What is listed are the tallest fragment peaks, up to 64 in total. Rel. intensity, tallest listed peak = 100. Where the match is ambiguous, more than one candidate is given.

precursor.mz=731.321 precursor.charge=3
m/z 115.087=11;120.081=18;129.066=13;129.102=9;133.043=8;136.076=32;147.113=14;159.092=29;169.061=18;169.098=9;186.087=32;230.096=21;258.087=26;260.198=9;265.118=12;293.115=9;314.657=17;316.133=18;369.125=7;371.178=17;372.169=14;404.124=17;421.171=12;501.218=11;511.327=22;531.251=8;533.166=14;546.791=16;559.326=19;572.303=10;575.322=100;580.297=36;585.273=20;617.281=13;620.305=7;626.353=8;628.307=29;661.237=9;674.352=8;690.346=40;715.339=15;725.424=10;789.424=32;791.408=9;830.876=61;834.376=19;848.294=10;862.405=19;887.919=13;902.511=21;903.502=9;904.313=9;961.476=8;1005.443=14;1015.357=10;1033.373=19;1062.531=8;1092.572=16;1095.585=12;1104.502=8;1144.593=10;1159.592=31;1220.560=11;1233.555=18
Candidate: GQWEC[Carbamidomethyl]DQEPC[Carbamidomethyl]LVDPAM[Oxidation]IK
Confidence: very high
Mods: carbamidomethylation on C5, carbamidomethylation on C10 and oxidation on M16
Chemical formula: C92H142N24O32S3
Matched intensity: 53%
Bond coverage: 13 of 17
Protein's organism: Rattus norvegicus
Explained peaks:
575.322 → y5
690.346 → y6
580.297 → y10(2+)
789.424 → y7
186.087 → b2
1159.592 → y10
159.092 → immonium W
511.327 → y5-64
902.511 → y8
585.273 → internal PC[Carbamidomethyl]LVD
1033.373 → b8
316.133 → internal PAM[Oxidation]
169.061 → b2-17
404.124 → internal C[Carbamidomethyl]DQ
371.178 → internal PC[Carbamidomethyl]L
147.113 → y1
372.169 → b3
533.166 → internal EC[Carbamidomethyl]DQ
1095.585 → y10-64
501.218 → b4
725.424 → y7-64
1015.357 → b8-18
260.198 → y2
904.313 → b7
129.102 → y1-18
661.237 → b5
626.353 → y6-64
133.043 → immonium C(cam)
1062.531 → y9

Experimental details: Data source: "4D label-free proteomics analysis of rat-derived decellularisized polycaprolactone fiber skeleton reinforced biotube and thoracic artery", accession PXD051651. Source organism: Rattus norvegicus. Recorded for this sample: material: decellularized polycaprolactone fiber reinforced biotube. For digestion, trypsin was used. Instrument: Orbitrap Fusion, HCD.